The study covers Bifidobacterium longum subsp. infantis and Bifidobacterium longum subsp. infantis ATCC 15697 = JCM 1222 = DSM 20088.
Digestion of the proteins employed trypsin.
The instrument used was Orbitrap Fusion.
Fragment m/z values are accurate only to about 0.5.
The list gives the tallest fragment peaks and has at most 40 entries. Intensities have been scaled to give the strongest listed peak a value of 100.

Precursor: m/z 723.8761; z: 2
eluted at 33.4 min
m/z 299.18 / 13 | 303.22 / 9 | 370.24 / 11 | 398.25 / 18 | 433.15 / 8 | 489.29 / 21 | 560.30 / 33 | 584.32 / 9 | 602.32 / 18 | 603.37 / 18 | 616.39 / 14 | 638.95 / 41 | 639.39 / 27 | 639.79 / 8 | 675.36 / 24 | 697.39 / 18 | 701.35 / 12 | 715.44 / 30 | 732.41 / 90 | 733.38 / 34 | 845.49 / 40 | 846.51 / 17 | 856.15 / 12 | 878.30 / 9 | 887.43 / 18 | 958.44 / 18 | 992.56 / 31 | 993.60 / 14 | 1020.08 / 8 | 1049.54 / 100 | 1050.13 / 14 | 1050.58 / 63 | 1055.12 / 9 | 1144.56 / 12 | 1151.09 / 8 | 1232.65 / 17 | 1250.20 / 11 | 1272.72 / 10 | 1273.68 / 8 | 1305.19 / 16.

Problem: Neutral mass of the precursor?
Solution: Mass (neutral) 1445.738 Da, computed as (m/z − 1.00728) × 2.

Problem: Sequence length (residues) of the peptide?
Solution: Length: 14 residues.

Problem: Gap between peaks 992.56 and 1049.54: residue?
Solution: Observed 56.98, residue mass 57.02, matched to glycine (G).

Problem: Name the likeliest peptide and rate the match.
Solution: VAAGVGFLGDAWQR
Chance of being right: 99%

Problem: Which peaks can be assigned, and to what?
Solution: 299.18 is b4; 303.22 is y2; 370.24 is a5; 398.25 is b5; 489.29 is y3; 560.30 is y4; 584.32 is b7-H2O; 602.32 is b7; 603.37 is y11 2+; 638.95 is y12 2+; 675.36 is y5; 697.39 is b8-H2O; 732.41 is y6; 733.38 is y6 M+1; 845.49 is y7; 846.51 is y7 M+1; 887.43 is b10; 958.44 is b11; 992.56 is y8; 993.60 is y8 M+1; 1049.54 is y9; 1144.56 is b12; 1272.72 is b13; 1273.68 is b13 M+1

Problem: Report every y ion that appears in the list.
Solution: y2, y3, y4, y5, y6, y7, y8, y9, y11 and y12.